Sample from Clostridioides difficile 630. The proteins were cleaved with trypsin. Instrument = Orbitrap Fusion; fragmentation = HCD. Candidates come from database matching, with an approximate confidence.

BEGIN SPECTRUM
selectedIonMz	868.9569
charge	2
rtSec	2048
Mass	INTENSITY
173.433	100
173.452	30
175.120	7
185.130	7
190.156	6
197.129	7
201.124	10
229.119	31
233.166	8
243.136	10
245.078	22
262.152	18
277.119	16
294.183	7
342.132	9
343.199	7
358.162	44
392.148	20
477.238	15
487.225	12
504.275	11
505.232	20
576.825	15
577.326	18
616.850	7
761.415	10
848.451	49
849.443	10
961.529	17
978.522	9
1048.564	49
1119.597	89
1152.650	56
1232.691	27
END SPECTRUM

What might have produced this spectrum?
LDEFIASISKEIESR (prob. 0.99)

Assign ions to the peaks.
175.120 y1 | 262.152 y2 | 504.275 y4 | 761.415 y6 | 848.451 y7 | 961.529 y8 | 1048.564 y9 | 1119.597 y10 | 1232.691 y11 | 616.850 y11++ | 229.119 b2 | 358.162 b3 | 505.232 b4 | 487.225 b4-H2O | 201.124 a2 | 477.238 a4 | 185.130 internal IA | 243.136 internal EI | 245.078 internal DE | 277.119 internal EF | 392.148 internal DEF